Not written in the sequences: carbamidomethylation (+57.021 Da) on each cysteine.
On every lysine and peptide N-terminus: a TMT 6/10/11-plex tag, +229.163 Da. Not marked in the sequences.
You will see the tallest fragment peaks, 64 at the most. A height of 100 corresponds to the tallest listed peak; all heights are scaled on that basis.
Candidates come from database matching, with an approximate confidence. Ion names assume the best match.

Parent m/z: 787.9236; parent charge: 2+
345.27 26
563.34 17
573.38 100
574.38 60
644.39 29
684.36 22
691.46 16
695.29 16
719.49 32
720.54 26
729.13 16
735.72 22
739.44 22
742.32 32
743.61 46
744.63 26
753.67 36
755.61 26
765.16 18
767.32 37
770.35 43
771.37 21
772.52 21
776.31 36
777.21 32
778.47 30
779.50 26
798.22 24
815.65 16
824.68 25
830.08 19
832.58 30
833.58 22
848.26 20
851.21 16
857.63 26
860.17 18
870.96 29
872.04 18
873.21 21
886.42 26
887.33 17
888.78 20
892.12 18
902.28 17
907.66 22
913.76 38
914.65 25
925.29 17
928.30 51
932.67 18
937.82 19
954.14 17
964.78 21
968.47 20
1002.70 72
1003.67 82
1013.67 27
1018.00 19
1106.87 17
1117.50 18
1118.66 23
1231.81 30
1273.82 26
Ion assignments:
| m/z | ion |
|---|---|
| 563.34 | y5 |
| 719.49 | y7 |
| 832.58 | y8 |
| 1002.70 | y10 |
| 1117.50 | y11 |
| 345.27 | b1 |
| 573.38 | b3 |
| 644.39 | b4 |
| 743.61 | b5 |
| 913.76 | b7 |
| 744.63 | b5+i |
| 914.65 | b7+i |
Top candidate: DLDAVLGVMEGAR
Confidence: 99%
Close rivals: none close
Modifications: only the fixed ones; Theoretical neutral mass: 1573.8337 Da; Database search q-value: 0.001; Protein match: 5'-3' exonuclease PLD4 (Pld4, Q8BG07); Protein positions: 318-330; Organism: Mus musculus; Observed mass: 1573.833 Da

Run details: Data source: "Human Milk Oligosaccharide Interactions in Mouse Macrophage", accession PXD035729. The sample is from Mus musculus. For digestion, trypsin was used. Fragmentation technique: CID. Expect fragment mass errors of up to 0.5 m/z.